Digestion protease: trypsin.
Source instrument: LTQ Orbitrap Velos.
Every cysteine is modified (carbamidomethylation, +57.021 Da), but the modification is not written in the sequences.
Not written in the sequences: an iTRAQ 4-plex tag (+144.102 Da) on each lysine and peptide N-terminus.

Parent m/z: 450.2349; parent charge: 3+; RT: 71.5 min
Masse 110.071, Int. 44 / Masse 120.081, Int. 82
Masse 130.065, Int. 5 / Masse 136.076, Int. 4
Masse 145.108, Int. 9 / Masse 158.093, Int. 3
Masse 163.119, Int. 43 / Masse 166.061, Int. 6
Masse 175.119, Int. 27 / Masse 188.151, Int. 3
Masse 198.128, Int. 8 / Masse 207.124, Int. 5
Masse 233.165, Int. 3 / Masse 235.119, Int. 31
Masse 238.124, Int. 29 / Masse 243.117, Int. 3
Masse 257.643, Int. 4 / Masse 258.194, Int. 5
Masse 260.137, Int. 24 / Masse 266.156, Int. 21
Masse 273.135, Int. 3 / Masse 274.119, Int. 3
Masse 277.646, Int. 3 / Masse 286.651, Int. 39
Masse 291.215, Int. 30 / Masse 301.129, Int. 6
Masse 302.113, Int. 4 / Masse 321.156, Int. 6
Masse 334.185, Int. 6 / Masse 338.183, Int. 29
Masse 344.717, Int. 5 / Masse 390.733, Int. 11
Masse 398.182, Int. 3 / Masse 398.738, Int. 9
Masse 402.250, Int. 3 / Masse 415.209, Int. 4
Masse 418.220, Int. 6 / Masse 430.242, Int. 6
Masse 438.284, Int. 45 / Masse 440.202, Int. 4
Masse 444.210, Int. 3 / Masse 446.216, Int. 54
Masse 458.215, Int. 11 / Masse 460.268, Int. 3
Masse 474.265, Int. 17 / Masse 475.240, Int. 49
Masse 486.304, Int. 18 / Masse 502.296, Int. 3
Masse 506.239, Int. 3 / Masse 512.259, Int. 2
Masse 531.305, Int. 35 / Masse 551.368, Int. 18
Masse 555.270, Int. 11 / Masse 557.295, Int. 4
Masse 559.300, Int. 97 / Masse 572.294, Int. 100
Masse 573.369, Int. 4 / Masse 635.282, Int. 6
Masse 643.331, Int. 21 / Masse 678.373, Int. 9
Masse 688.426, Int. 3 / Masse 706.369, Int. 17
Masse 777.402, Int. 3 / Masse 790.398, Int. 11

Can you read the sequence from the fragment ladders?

Since the precursor at m/z 450.2349 has charge 3+, its neutral mass is 1347.683 Da.

Beginning at water plus a proton (19.018), read the y ions from the C-terminus:
y1 175.119: +156.101 = R
y2 338.183: +163.064 = Y
y3 475.240: +137.057 = H
y4 572.294: +97.054 = P
y5 643.331: +71.037 = A
y6 790.398: +147.067 = F
The last y ion falls 558.29 short of MH+, which corresponds to a gap, left open

b-ion ladder, read starting at the N-terminus, from a single proton (1.007):
b1 260.137: +259.130 = D with the terminal +144.10
b2 446.216: +186.079 = W
b3 559.300: +113.084 = L/I
b4 706.369: +147.069 = F
b5 777.402: +71.033 = A

Answer: the peptide is DWLFAPHYR, with calculated mass 1347.685 Da. Note that the steps do not separate L from I.

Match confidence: very high, 99%
Peak assignments: 110.071: imm(H) | 120.081: imm(F) | 136.076: imm(Y) | 145.108: whole tag | 158.093: y1-NH3 | 175.119: y1 | 207.124: PH-CO internal | 235.119: PH internal | 238.124: y3^2 | 260.137: b1 | 273.135: HY-CO internal | 286.651: y4^2 | 301.129: HY internal | 321.156: y2-NH3 | 338.183: y2 | 398.182: PHY internal | 418.220: a2 | 446.216: b2 | 458.215: y3-NH3 | 475.240: y3 | 531.305: a3 | 555.270: y4-NH3 | 559.300: b3 | 572.294: y4 | 643.331: y5 | 678.373: a4 | 706.369: b4 | 777.402: b5 | 790.398: y6